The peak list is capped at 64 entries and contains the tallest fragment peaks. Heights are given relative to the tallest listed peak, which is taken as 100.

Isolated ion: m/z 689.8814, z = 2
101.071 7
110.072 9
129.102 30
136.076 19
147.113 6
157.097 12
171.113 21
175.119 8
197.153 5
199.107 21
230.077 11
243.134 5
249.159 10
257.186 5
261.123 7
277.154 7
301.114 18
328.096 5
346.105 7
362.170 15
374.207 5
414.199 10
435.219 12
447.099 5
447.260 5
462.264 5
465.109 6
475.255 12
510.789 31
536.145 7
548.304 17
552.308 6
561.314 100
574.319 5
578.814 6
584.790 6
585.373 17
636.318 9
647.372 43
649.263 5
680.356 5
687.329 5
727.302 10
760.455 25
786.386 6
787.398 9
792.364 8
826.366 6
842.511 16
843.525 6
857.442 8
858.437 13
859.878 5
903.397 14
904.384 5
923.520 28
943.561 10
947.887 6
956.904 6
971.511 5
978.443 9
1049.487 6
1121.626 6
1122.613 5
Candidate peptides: {"Q[+0.9840]KTPYIVLSGSGK": "98%"}
Monoisotopic mass: 1377.7504 Da | Error: -1.5 ppm | Intensity explained: 47% | From protein: U4/U6.U5 tri-snRNP-associated protein 1 (SART1, O43290) | Organism: Homo sapiens
Peak assignments: [(129.102, "y1-H2O+"), (136.076, "imm. Y"), (147.113, "y1+"), (362.170, "internal-TPY"), (374.207, "internal-PYI"), (435.219, "y5+"), (462.264, "y9++"), (475.255, "internal-TPYI"), (510.789, "y10++"), (548.304, "y6+"), (552.308, "y11-H2O++"), (561.314, "y11++"), (647.372, "y7+"), (760.455, "y8+"), (923.520, "y9+"), (1121.626, "y11+")]

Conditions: Taxon: Homo sapiens. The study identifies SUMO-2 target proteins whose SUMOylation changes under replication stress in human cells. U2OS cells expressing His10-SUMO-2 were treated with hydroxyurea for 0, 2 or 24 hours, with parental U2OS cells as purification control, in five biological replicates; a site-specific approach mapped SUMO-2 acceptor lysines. Recorded for this sample: strain: U2OS; treatment: hydroxyurea; time: 24 h; extract: His10-SUMO-2 conjugate purification (denaturing). Method used for fragmentation: HCD.